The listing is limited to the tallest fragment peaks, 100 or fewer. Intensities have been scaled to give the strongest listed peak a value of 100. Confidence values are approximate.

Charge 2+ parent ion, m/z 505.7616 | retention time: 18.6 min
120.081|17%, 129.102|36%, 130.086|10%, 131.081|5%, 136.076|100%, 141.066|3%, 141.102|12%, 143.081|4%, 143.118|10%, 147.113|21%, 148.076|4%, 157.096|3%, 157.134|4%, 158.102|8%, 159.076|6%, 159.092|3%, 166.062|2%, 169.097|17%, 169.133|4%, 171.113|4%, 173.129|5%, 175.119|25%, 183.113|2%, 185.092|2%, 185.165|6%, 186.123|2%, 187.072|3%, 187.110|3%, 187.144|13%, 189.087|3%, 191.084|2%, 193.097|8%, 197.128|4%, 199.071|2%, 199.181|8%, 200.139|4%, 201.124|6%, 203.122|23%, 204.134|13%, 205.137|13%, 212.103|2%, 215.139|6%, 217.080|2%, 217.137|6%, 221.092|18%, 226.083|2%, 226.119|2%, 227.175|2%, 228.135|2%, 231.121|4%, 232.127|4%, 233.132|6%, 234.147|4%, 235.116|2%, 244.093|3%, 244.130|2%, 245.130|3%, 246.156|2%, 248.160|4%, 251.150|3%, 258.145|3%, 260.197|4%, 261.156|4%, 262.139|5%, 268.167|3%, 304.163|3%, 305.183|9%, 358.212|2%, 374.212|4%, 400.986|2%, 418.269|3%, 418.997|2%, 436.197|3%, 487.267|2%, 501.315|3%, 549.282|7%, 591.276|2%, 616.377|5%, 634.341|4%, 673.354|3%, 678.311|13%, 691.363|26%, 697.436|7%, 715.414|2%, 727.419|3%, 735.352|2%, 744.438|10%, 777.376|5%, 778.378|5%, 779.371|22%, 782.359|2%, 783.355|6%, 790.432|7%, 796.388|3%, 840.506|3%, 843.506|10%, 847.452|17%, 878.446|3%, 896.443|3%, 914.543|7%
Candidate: YGVGESLGTK
Confidence in the match: 0.99
Elemental formula: C44H71N11O16 | Calculated monoisotopic mass: 1009.5080 Da | Cleavages seen: 8 of 9 | Observed mass: 1009.509 Da | Residues whose order the peaks leave open: E5-S6
Identified fragments:
mz,ion
129.102,y1-H2O
130.086,y1-NH3
136.076,imm(Y)
147.113,y1
193.097,a2
221.092,b2
248.160,y2
258.145,int. SLG
305.183,y3
418.269,y4
634.341,y6
673.354,y7-H2O
691.363,y7
790.432,y8
847.452,y9

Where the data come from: enzyme=trypsin. The instrument in this experiment was Q Exactive HF; ions were fragmented by HCD.